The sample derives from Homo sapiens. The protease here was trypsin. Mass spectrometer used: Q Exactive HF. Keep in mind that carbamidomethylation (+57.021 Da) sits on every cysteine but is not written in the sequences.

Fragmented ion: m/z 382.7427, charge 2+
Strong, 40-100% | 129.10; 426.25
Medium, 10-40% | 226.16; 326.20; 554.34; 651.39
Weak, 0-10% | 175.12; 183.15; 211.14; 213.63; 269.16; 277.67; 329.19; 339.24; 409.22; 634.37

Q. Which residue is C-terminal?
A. Arginine, written R.

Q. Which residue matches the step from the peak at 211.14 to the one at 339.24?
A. The gap equals 128.10 and corresponds to lysine (K), which has a residue mass of 128.09.

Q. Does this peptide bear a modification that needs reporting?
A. Modifications to report: none.

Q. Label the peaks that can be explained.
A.
175.12,y1 +R
329.19,y3 +GP
426.25,y4 +P
213.63,y4²⁺
554.34,y5 +K
277.67,y5²⁺
651.39,y6 +P
326.20,y6²⁺
211.14,b2 +IP
339.24,b3 +K
409.22,y4-NH3
269.16,y5-NH3²⁺
634.37,y6-NH3
183.15,a2
226.16,int. PK

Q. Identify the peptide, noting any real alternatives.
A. IPKPGPR
Confidence: firm